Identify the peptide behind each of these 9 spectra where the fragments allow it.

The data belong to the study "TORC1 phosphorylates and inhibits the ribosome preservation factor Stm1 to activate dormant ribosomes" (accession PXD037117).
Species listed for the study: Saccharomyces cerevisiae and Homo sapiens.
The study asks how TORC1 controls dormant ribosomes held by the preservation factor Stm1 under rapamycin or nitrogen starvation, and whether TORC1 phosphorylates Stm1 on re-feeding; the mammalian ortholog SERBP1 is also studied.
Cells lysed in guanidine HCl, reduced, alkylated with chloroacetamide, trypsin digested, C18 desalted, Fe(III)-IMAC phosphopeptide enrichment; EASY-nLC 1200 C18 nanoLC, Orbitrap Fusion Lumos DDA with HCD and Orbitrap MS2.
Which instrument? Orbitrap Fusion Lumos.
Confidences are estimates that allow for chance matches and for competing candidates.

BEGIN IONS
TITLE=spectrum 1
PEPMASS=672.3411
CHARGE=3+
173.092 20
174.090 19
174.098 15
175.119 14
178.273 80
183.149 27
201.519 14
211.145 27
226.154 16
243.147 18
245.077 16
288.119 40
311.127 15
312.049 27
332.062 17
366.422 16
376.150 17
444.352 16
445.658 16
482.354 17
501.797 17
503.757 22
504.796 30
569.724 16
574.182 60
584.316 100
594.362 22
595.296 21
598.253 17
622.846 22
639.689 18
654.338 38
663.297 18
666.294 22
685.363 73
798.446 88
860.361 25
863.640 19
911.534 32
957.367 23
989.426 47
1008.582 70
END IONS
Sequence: not identified

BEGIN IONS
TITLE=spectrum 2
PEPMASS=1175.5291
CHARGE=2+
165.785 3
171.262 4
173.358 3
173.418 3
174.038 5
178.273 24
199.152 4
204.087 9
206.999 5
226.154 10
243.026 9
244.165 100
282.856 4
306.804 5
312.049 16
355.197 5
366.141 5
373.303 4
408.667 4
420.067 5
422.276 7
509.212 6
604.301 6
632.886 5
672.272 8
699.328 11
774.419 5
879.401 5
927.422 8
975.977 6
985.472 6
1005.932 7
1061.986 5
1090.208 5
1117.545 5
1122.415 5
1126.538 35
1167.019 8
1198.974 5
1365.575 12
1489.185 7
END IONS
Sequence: unassigned

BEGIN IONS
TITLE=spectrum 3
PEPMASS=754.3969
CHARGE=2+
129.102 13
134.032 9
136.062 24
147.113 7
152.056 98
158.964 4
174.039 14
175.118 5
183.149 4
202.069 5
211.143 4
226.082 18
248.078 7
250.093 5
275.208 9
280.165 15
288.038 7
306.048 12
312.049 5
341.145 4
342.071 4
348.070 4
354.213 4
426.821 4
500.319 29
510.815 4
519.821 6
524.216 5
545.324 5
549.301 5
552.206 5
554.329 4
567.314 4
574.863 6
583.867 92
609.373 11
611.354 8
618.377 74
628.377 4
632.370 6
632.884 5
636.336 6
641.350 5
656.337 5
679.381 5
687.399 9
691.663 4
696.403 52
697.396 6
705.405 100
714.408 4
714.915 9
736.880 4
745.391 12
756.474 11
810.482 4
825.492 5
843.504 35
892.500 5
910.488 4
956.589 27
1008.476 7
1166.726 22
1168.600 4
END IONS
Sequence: SSS[Phospho]PLLSKQPQKK
Estimated confidence: fairly high
Could also be: S[Phospho]SSPLLSKQPQKK, very low
Positional isomers that this scan does not fully resolve.
Peak annotations (best match):
y1+ +K	147.11
y2+ +K	275.21
y4+ +PQ	500.32
y5+ +Q	628.38
y6+ +K	756.47
y7+ +S	843.50
y8+ +L	956.59
y10+ +PL	1166.73
y10++	583.87
b3+ +SSS[Phospho]	342.07
b5+ +PL	552.21
b9+	1008.48
y1-H2O+	129.10
y5-NH3+	611.35
y7-H2O+	825.49
y10-H2O++	574.86
y11-H3PO4++	618.38
b4-H3PO4+	341.15
b6-H3PO4+	567.31
a5+	524.22
p-H3PO4++	705.41
p-H2O++	745.39
internal PL-CO	183.15
internal PL	211.14
internal KQP	354.21

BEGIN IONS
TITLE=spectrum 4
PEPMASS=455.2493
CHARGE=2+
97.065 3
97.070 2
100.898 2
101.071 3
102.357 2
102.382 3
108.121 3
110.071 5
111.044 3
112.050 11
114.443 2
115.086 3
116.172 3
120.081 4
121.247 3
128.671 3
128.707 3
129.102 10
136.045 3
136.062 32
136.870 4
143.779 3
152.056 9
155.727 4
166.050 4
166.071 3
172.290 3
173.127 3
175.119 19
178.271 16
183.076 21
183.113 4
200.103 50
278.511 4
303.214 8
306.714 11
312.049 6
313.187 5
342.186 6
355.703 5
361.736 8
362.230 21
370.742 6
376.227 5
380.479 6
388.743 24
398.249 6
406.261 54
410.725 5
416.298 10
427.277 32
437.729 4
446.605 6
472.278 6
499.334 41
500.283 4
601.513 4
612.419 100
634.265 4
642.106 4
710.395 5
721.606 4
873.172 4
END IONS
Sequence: AQLT[Phospho]LKR
Estimated confidence: high
Peak annotations:
y1+ +R	175.12
y2+ +K	303.21
y3+ +L	416.30
y5+ +LT[Phospho]	710.40
y5++	355.70
b2+ +AQ	200.10
b3+ +L	313.19
y4-H3PO4+	499.33
y5-H3PO4+	612.42
y5-H3PO4++	306.71
y6-H3PO4++	370.74
y6-H2O++	410.73
b2-NH3+	183.08
p-H3PO4++	406.26
Q immonium	101.07

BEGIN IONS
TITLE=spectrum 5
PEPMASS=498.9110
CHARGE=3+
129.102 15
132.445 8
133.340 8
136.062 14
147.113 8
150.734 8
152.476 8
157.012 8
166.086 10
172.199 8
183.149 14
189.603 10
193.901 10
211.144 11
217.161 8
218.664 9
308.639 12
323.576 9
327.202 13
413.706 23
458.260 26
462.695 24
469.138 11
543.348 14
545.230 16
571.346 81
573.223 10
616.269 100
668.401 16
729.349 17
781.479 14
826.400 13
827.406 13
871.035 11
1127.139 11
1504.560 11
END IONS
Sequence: unidentified

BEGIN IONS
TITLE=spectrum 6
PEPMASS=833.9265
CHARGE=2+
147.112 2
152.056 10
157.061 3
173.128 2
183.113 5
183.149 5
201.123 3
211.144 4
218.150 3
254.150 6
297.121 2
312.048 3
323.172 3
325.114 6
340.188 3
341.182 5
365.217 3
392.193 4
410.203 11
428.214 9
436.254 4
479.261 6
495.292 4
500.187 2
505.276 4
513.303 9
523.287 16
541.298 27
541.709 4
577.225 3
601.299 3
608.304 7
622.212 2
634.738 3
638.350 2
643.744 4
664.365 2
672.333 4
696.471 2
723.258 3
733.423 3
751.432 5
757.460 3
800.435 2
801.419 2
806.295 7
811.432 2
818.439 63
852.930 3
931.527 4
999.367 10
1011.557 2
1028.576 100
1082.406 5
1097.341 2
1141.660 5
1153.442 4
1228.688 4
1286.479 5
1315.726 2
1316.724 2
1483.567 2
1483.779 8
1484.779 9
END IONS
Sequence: IS[Phospho]ASSLPIPIENFAK
Estimated confidence: medium
Could also be: ISAS[Phospho]SLPIPIENFAK, very low
Positional isomers that this scan does not fully resolve.
Peak annotations (best match):
y1+ +K	147.11
y2+ +A	218.15
y3+ +F	365.22
y4+ +N	479.26
y5+ +E	608.30
y7+ +PI	818.44
y8+ +I	931.53
y9+ +P	1028.58
y10+ +L	1141.66
y11+ +S	1228.69
y12+ +S	1315.73
y2-NH3+	201.12
y7-H2O+	800.44
y7-NH3+	801.42
y9-NH3+	1011.56
b2-H3PO4+	183.11
b3-H3PO4+	254.15
b4-H3PO4+	341.18
b5-H3PO4+	428.21
b6-H3PO4+	541.30
b7-H3PO4+	638.35
b8-H3PO4+	751.43
internal LP-CO	183.15
internal LP	211.14
internal PIE	340.19
internal PIENF	601.30
internal PIPIEN	664.37
internal PIENFA	672.33
y12+ iso1	1316.72

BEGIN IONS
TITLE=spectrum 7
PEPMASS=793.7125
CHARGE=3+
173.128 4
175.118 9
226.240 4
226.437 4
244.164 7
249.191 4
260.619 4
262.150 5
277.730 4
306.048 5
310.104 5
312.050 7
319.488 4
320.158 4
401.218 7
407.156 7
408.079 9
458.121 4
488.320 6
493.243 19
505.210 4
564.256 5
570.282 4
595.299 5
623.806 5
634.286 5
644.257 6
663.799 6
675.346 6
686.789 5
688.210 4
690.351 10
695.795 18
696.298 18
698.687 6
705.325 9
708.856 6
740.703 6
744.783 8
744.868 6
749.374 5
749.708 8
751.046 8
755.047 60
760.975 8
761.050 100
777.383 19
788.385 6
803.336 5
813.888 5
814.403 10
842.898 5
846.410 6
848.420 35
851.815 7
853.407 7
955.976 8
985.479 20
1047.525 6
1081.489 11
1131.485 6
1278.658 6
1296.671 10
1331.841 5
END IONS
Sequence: none found

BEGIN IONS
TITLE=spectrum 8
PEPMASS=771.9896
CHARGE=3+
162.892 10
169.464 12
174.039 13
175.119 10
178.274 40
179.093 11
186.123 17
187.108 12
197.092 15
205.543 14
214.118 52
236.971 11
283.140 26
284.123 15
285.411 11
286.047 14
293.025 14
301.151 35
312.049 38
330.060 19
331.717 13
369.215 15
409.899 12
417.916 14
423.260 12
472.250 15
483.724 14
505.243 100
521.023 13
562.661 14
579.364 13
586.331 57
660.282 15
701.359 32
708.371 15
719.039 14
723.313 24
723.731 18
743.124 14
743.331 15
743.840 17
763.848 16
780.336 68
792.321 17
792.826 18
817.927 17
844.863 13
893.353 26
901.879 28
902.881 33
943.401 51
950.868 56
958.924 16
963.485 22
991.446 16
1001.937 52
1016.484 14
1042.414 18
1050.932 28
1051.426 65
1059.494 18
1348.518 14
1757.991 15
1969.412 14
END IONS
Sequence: unknown

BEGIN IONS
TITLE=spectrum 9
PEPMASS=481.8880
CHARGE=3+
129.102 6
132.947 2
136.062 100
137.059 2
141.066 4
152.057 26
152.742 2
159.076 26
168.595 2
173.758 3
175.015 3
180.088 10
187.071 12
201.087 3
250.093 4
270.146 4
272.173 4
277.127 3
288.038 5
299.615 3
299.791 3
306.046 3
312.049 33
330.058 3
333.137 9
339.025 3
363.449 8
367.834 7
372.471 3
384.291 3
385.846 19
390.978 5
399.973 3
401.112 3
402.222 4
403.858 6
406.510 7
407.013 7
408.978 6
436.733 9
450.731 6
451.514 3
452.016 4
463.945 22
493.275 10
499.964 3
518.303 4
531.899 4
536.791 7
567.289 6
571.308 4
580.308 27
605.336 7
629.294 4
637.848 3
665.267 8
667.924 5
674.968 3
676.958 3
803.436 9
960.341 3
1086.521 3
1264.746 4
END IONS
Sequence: DASSLS[Phospho]PTSAGSRK
Estimated confidence: high
Peak annotations:
y5+	518.30
y6+ +S	605.34
y8+ +PT	803.44
y8++	402.22
y12++	629.29
b2+ +DA	187.07
y1-H2O+	129.10
y9-H3PO4++	436.73
y10-H3PO4++	493.28
y11-H3PO4++	536.79
y12-H3PO4++	580.31
a2+	159.08